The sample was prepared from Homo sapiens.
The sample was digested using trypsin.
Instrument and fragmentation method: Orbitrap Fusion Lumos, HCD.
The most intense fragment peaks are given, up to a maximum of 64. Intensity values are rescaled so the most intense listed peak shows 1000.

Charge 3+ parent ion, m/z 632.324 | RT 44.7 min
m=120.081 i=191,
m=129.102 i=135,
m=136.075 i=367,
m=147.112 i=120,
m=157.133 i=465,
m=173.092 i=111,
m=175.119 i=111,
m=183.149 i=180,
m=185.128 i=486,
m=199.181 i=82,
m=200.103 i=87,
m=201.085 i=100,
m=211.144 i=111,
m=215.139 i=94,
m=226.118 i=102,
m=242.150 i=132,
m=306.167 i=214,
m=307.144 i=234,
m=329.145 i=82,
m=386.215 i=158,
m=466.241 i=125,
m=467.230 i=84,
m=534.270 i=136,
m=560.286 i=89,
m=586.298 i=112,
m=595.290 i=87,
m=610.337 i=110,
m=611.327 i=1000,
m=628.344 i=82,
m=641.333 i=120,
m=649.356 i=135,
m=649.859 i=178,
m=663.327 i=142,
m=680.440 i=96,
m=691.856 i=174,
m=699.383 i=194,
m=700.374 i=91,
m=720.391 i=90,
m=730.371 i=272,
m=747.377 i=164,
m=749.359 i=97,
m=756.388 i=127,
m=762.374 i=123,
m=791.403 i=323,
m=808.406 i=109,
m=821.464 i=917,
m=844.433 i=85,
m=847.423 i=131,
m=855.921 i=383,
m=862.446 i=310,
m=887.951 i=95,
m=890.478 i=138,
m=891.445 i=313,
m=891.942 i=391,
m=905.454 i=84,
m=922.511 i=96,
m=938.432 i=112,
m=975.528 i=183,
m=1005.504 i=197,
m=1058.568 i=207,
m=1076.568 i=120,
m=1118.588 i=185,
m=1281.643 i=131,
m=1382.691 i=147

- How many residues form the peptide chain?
  Number of residues: 16.

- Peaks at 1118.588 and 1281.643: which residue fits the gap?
  The distance between the peaks is 163.055, which fits the residue mass of tyrosine (Y), 163.063.

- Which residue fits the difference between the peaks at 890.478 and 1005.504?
  Peak-to-peak difference 115.026; matches aspartate (D), residue mass 115.027.

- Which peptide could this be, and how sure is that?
  LAEAQTYLDKVENIC(+57.02)K (99%)

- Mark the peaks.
  y(1)-18 129.102, imm. Y 136.075, y(1) 147.112, a(2) 157.133, b(2) 185.128, y(2) 307.144, internal EAQ 329.145, y(4) 534.270, y(10)^2+ 641.333, y(11)^2+ 691.856, y(12)-17^2+ 747.377, y(6) 762.374, y(13)^2+ 791.403, y(14)-17^2+ 847.423, y(14)^2+ 855.921, b(8) 890.478, y(15)^2+ 891.445, y(15)^2+ M+1 891.942, b(9) 1005.504, y(9) 1118.588, y(10) 1281.643, y(11) 1382.691

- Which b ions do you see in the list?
  b2, b8 and b9.